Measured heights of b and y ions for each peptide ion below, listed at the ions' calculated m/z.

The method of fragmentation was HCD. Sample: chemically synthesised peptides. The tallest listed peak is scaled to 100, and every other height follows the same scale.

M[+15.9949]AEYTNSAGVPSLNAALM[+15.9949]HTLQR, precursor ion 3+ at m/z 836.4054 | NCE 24
<175.119, 4> (y1)
<219.080, 58> (b2)
<348.122, 62> (b3)
<511.186, 21> (b4)
<517.309, 8> (y4)
<612.233, 8> (b5)
<726.276, 4> (b6)
<734.390, 100> (y13++)
<783.925, 8> (y14++)
<801.404, 12> (y6)
<812.435, 50> (y15++)
<847.954, 29> (y16++)
<884.345, 8> (b8)
<891.470, 29> (y17++)
<914.488, 4> (y7)
<948.491, 50> (y18++)
<985.525, 8> (y8)
<999.015, 42> (y19++)
<1040.435, 8> (b10)
<1080.547, 38> (y20++)
<1145.068, 12> (y21++)
<1170.605, 4> (y10)
<1467.774, 21> (y13)

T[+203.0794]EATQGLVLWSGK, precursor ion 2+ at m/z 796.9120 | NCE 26
<291.166, 26> (y3)
<477.246, 50> (y4)
<590.330, 73> (y5)
<689.398, 49> (y6)
<859.504, 95> (y8)
<987.562, 51> (y9)
<1088.610, 48> (y10)
<1159.647, 100> (y11)

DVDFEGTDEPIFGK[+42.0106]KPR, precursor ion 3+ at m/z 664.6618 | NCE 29
<175.119, 9> (y1)
<215.103, 40> (b2)
<272.172, 54> (y2)
<330.130, 51> (b3)
<400.267, 10> (y3)
<492.803, 41> (y8++)
<557.324, 19> (y9++)
<570.372, 3> (y4)
<614.838, 12> (y10++)
<627.394, 23> (y5)
<665.362, 45> (y11++)
<693.872, 100> (y12++)
<758.394, 62> (y13++)
<774.462, 32> (y6)
<831.928, 43> (y14++)
<887.546, 8> (y7)
<889.441, 85> (y15++)
<984.599, 62> (y8)
<1113.641, 5> (y9)
<1228.668, 5> (y10)

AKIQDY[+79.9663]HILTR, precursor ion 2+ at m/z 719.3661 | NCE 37
<175.119, 39> (y1)
<200.139, 93> (b2)
<276.167, 38> (y2)
<313.223, 45> (b3)
<320.200, 3> (y5++)
<389.251, 69> (y3)
<441.282, 4> (b4)
<441.715, 9> (y6++)
<468.702, 4> (b7++)
<499.229, 6> (y7++)
<502.335, 44> (y4)
<556.309, 7> (b5)
<563.258, 11> (y8++)
<619.800, 33> (y9++)
<639.394, 45> (y5)
<683.848, 17> (y10++)
<799.339, 2> (b6)
<882.423, 75> (y6)
<936.398, 13> (b7)
<997.450, 100> (y7)
<1049.482, 7> (b8)
<1125.509, 12> (y8)
<1162.566, 2> (b9)
<1238.593, 54> (y9)

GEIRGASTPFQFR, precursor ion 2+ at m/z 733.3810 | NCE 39
<175.119, 54> (y1)
<187.071, 22> (b2)
<300.155, 4> (b3)
<322.187, 10> (y2)
<435.227, 6> (b9++)
<450.246, 6> (y3)
<456.257, 14> (b4)
<513.278, 2> (b5)
<583.807, 10> (y10++)
<584.315, 4> (b6)
<597.314, 2> (y4)
<640.349, 100> (y11++)
<671.347, 6> (b7)
<694.367, 34> (y5)
<772.395, 40> (b8)
<795.415, 8> (y6)
<882.447, 22> (y7)
<953.484, 14> (y8)
<1010.505, 62> (y9)
<1016.516, 18> (b10)
<1144.575, 12> (b11)

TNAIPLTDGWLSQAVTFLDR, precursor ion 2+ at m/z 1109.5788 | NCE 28
<175.119, 10> (y1)
<216.098, 31> (b2)
<287.135, 100> (b3)
<400.219, 16> (b4)
<403.230, 6> (y3)
<497.272, 2> (b5)
<550.298, 4> (y4)
<651.346, 10> (y5)
<750.414, 2> (y6)
<821.452, 10> (y7)
<909.973, 61> (y16++)
<949.510, 7> (y8)
<966.515, 4> (y17++)
<1036.542, 22> (y9)
<1149.626, 17> (y10)
<1335.706, 4> (y11)
<1392.727, 13> (y12)
<1507.754, 4> (y13)
<1608.802, 4> (y14)
<1818.938, 14> (y16)

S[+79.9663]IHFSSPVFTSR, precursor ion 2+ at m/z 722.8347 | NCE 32
<175.119, 38> (y1)
<363.199, 3> (y3)
<418.149, 12> (b3)
<510.267, 5> (y4)
<582.793, 50> (y10++)
<706.388, 29> (y6)
<793.420, 19> (y7)
<880.452, 80> (y8)
<1027.521, 100> (y9)
<1164.580, 2> (y10)